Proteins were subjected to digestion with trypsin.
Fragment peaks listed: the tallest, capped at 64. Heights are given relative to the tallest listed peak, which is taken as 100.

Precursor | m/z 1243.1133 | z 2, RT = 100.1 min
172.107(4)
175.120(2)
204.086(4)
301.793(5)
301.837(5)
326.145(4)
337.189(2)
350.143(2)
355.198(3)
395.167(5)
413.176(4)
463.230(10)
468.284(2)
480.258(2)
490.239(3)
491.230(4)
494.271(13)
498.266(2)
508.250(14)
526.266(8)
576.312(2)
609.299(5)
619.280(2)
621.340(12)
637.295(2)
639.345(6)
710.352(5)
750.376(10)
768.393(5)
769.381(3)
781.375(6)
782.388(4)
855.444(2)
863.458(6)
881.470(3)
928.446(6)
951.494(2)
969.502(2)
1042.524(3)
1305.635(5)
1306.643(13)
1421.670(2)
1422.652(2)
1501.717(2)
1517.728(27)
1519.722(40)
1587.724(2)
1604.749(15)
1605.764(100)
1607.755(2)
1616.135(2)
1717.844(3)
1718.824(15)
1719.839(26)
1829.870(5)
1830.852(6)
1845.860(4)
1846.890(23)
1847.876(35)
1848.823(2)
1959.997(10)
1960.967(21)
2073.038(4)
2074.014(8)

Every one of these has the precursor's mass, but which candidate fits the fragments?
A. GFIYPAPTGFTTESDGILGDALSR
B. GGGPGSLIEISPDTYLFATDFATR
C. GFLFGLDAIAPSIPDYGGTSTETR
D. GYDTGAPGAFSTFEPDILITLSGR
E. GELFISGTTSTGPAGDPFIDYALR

Option B.

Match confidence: near certain
Peak identities: y(1)+ 175.12, b(5)+ 326.15, internal PGSL 355.20, b(6)-H2O+ 395.17, b(6)+ 413.18, internal PGSLI 468.28, y(4)+ 494.27, a(7)+ 498.27, b(7)-H2O+ 508.25, b(7)+ 526.27, y(5)+ 609.30, b(8)-H2O+ 621.34, b(8)+ 639.35, y(6)+ 710.35, b(9)-H2O+ 750.38, b(9)+ 768.39, y(7)+ 781.38, b(10)-H2O+ 863.46, b(10)+ 881.47, y(8)+ 928.45, y(11)+ 1305.64, y(13)+ 1517.73, y(14)-NH3+ 1587.72, y(14)+ 1604.75, y(15)+ 1717.84, y(16)-NH3+ 1829.87, y(16)+ 1846.89, y(17)+ 1960.00, y(18)+ 2073.04